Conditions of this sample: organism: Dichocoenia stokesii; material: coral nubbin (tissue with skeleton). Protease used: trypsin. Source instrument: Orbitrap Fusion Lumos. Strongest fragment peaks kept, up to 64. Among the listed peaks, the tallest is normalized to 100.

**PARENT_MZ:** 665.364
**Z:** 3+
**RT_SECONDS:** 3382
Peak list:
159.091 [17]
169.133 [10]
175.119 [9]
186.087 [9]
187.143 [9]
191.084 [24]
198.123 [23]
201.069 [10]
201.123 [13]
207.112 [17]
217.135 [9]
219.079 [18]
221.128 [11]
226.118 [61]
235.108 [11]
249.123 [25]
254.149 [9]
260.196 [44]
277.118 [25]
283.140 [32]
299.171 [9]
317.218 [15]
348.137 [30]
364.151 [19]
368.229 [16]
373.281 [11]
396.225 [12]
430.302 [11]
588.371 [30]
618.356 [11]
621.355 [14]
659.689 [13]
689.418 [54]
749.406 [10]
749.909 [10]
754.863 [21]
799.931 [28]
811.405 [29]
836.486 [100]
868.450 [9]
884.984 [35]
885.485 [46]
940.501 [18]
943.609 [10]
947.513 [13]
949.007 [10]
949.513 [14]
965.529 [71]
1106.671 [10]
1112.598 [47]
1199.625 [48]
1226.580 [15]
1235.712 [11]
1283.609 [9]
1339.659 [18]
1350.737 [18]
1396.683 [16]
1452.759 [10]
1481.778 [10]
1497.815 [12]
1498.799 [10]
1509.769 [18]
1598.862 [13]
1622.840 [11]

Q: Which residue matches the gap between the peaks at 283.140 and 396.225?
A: Observed 113.085, residue mass 113.084, matched to leucine or isoleucine (L/I).

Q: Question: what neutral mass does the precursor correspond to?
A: Computed: 1993.070 Da. Method: (m/z − 1.00728) × 3.

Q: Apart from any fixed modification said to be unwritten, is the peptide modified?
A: The answer is no.

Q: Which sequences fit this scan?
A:
1. PQGITFDEYGRPFIILK [0.99]

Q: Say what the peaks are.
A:
ion	m/z
y3++	187.14
a2	198.12
b2	226.12
y2	260.20
b3	283.14
internal-QGI	299.17
y5++	317.22
internal-TFD	364.15
a4	368.23
y3	373.28
b4	396.23
y10++	618.36
prec-NH3+++	659.69
y12++	749.41
y12++ 13C	749.91
b13++	754.86
y13++	799.93
b14++	811.41
y15++	884.98
y15++ 13C	885.49
y16-NH3++	940.50
y8	943.61
y16++	949.01
y16++ 13C	949.51
y9	1106.67
y10	1235.71
y11	1350.74
y12	1497.82
y13	1598.86

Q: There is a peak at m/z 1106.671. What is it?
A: It is y9 at m/z 1106.671: the last 9 residues (YGRPFIILK), charge 1+.